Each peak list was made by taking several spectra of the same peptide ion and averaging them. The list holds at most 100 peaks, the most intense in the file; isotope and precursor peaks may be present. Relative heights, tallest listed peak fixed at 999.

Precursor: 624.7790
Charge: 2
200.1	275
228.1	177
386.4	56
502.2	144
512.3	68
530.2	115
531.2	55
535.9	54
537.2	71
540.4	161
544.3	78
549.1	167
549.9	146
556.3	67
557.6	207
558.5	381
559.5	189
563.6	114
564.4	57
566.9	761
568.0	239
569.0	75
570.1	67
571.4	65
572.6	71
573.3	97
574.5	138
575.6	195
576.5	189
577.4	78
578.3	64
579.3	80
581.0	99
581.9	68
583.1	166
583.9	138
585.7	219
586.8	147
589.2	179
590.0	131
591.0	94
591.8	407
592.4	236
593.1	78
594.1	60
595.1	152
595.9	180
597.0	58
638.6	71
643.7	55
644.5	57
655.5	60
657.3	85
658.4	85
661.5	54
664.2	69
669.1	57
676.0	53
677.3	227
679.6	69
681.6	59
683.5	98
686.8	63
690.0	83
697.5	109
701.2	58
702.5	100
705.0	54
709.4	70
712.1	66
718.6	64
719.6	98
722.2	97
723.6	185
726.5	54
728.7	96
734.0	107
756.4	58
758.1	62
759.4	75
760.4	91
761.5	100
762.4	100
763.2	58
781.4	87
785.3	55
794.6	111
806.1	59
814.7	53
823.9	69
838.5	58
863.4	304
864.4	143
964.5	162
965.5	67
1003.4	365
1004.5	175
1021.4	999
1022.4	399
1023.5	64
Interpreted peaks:
  530.2 y4
  677.3 y5 +F
  863.4 y7 +GE
  964.5 y8 +T
  1021.4 y9 +G
  228.1 b2 +NL
  512.3 y4-H2O
  579.3 y5-H3PO4
  200.1 a2
  544.3 a6
  531.2 y4 iso1
  864.4 y7 iso1
  965.5 y8 iso1
  1022.4 y9 iso1
Putative peptide: NLGTGEFT(+79.97)TTK 0.45; alternatively NLGTGEFTT(+79.97)TK 0.35; alternatively NLGTGEFTTT(+79.97)K 0.20
Positional isomers that this scan does not fully resolve.
Organism: Plasmodium falciparum

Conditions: Sample: Plasmodium falciparum. Fragmentation: CID. Fragments were measured at unit resolution, so match them within 0.5 m/z.